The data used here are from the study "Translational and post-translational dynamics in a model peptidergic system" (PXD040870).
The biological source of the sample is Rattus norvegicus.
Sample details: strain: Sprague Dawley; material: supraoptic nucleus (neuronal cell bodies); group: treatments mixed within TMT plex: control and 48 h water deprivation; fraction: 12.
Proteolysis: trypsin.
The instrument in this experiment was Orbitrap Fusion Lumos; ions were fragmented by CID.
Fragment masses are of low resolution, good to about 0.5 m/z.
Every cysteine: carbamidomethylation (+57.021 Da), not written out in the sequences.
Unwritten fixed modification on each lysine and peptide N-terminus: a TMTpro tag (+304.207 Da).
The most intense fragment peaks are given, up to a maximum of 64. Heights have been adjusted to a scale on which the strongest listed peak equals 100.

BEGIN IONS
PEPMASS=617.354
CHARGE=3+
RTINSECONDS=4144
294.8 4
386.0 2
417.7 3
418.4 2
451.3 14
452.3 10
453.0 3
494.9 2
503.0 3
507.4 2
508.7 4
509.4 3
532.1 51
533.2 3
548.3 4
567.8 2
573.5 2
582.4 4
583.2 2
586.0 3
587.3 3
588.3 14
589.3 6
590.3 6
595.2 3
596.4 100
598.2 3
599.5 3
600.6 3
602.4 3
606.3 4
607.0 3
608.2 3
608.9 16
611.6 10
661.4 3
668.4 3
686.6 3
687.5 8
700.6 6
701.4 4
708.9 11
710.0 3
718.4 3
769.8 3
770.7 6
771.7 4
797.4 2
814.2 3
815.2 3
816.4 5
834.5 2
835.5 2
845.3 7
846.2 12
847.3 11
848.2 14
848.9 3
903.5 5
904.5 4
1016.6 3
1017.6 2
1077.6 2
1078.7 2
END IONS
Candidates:
* ENLGQGIM[+15.9949]VHK	0.99
Modifications: oxidation on M8
Formula: C68[13C]14H138N18[15N]4O23S
Calculated mass: 1849.0377 Da
Bonds covered: 9 of 10
Source protein: Epoxide hydrolase 1 (Ephx1, P07687)
Protein positions: 376-386
Neutral mass: 1849.040 Da
Order not shown by the fragments: Q5-G6
Peaks accounted for: 451.3 (y1), 548.3 (b2), 588.3 (y2), 589.3 (y2 isotope), 611.6 (p-H2O³⁺), 661.4 (b3), 687.5 (y3), 708.9 (y10²⁺), 718.4 (b4), 834.5 (y4), 903.5 (b6), 1016.6 (b7), 1017.6 (b7 isotope)